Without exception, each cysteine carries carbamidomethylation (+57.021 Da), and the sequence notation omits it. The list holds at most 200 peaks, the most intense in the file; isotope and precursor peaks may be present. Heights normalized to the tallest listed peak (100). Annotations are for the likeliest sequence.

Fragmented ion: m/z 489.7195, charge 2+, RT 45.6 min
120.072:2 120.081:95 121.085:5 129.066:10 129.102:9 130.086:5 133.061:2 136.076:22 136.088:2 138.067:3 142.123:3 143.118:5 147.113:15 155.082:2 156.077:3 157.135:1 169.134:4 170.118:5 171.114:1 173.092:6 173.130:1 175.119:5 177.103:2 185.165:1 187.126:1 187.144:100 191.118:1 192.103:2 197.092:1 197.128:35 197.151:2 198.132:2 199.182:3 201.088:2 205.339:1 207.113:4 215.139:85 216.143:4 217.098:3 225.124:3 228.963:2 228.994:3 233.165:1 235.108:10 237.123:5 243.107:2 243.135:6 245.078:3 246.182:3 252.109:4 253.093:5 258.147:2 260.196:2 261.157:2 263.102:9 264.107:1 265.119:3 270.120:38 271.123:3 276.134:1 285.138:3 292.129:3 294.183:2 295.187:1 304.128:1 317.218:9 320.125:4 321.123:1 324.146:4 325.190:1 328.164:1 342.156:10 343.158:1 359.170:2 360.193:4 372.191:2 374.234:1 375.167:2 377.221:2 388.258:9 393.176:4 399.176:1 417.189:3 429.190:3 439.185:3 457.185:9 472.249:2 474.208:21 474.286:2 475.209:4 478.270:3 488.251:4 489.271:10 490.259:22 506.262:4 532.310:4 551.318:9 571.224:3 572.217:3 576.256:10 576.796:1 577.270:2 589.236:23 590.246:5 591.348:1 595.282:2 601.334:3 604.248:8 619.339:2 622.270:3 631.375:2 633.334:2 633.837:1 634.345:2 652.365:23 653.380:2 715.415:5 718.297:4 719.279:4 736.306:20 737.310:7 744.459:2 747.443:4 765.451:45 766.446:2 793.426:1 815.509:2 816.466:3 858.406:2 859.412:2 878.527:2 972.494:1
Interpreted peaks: 120.081 immonium F, 121.085 immonium F isotope, 133.061 y1, 215.139 a2, 216.143 a2 isotope, 225.124 b2-H2O, 243.135 b2, 252.109 y2-H2O, 253.093 y2-NH3, 270.120 y2, 271.123 y2 isotope, 320.125 internal FDG, 342.156 internal GFH, 343.158 internal GFH isotope, 372.191 b3-H2O, 399.176 y3-H2O, 417.189 y3, 457.185 y4-NH3, 474.208 y4, 475.209 y4 isotope, 571.224 y5-H2O, 572.217 y5-NH3, 589.236 y5, 718.297 y6-H2O, 719.279 y6-NH3, 736.306 y6, 737.310 y6 isotope
What it could be:
  EIFDGFHN - very strong
PTMs: none
Matched intensity: 39%
Cleavages seen: 6 of 7
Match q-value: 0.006
Order taken from the database: E1-I2
Another precursor seems to contribute: TLLTYAGIK (2+, m/z 490.29): 147.113 y1, 260.196 y2, 317.218 y3, 388.258 y4, 551.318 y5, 652.365 y6, 765.451 y7

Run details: Conditions of this sample: organism: Metallosphaera javensis; material: whole cells; treatment: none (host monoculture). Protease: trypsin. Note that the data were acquired on Orbitrap Exploris 480 with HCD fragmentation.